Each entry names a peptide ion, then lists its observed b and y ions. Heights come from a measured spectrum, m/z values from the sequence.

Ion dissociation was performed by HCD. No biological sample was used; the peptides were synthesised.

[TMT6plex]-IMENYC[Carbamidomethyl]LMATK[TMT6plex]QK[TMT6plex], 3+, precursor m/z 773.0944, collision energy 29
343.2543 89 b1
376.2757 100 y1
431.2997 9 y3++
474.2948 24 b2
481.8236 13 y4++
504.3343 28 y2
517.3422 16 y5++
582.8624 13 y6++
603.3373 30 b3
639.4044 6 y7++
717.3802 40 b4
719.4197 12 y8++
800.9514 10 y9++
857.9728 12 y10++
861.5922 16 y3
880.4436 31 b5
907.4744 10 b11++
922.4941 10 y11++
962.6399 23 y4
971.5037 8 b12++
988.0144 30 y12++
1033.6770 31 y5
1040.4742 30 b6
1153.5583 22 b7
1164.7175 19 y6
1277.8015 8 y7
1284.5988 13 b8
1355.6359 6 b9
1437.8322 11 y8

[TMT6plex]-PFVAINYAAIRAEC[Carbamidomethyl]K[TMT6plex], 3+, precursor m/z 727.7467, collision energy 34
376.2757 100 y1
446.7473 6 y5++
474.2914 38 b2
536.3064 44 y2
573.3598 44 b3
644.3969 44 b4
655.8580 6 y9++
665.3490 25 y3
712.8795 25 y10++
723.4269 25 b11++
736.3861 56 y4
757.4810 31 b5
769.4216 25 y11++
804.9401 44 y12++
823.4668 19 b13++
854.4743 31 y13++
871.5239 44 b6
892.4872 6 y5
903.4821 6 b14++
928.0085 31 y14++
1176.6615 12 b9
1424.7517 6 y10

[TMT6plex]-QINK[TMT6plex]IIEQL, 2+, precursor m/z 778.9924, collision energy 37
260.1605 6 y2
358.2288 49 b1
389.2031 2 y3
471.3128 23 b2
471.8105 53 b4++
502.2871 1 y4
528.3525 93 b5++
584.8945 81 b6++
649.4158 100 b7++
713.4451 60 b8++
942.6136 8 b4
972.6291 5 y6
1055.6978 7 b5
1086.6720 12 y7
1168.7819 5 b6
1199.7561 11 y8
1297.8243 4 b7

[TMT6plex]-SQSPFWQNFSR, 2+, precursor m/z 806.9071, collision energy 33
175.1190 54 y1
262.1510 13 y2
317.2022 61 b1
409.2194 11 y3
445.2608 68 b2
523.2623 19 y4
532.2928 100 b3
651.3209 30 y5
776.4140 93 b5
837.4002 28 y6
962.4933 58 b6
984.4686 9 y7
1081.5214 100 y8
1090.5519 27 b7
1168.5535 59 y9
1204.5948 15 b8
1296.6119 31 y10
1438.6953 15 b10

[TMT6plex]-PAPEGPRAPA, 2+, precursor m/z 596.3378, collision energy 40
187.1077 76 y2
258.1448 9 y3
398.2601 73 b2
467.7690 76 b7++
503.2876 18 b8++
511.2987 8 y5
568.3202 100 y6
624.3555 67 b4
681.3769 55 b5
794.4155 64 y8
865.4526 25 y9